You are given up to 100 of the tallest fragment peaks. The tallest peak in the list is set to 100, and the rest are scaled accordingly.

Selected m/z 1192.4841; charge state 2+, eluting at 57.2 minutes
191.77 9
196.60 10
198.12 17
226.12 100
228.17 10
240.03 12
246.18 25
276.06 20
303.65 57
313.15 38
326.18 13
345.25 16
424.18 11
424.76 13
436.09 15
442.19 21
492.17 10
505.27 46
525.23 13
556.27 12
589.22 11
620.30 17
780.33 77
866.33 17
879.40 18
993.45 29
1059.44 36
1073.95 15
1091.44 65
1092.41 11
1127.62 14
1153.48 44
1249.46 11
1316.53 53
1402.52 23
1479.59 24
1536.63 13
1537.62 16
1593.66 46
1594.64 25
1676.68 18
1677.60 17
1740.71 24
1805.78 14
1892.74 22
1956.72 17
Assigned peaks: y2 = 246.18; y3 = 345.25; y4 = 505.27; y5 = 620.30; y6 = 780.33; y7 = 879.40; y8 = 993.45; y9 = 1153.48; y10 = 1316.53; y11 = 1479.59; y12 = 1536.63; y13 = 1593.66; y14 = 1740.71; y16 = 1956.72; y18++ = 1091.44; y14-CH4SO = 1676.68; y16-CH4SO = 1892.74; y18-CH4SO++ = 1059.44; PQ-CO internal = 198.12; PQ internal = 226.12; C(cam)D internal = 276.06; PQS internal = 313.15; C(cam)DC(cam) internal = 436.09; PQSE internal = 442.19
Proposed sequence: TTPQSEM(ox)GGYYC(cam)NVC(cam)DC(cam)VVK (prob. 99%)
Mass error: -2.2 ppm
Backbone bonds with an ion: 15 of 19
Protein's organism: Homo sapiens
Precursor neutral mass: 2382.954 Da
Order taken from the database: P3-Q4, S5-E6, V19-K20

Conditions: The study covers Caenorhabditis elegans and Homo sapiens. Peptides were produced with trypsin as the protease. The mass spectrometer used was Q Exactive HF, with HCD as the fragmentation method.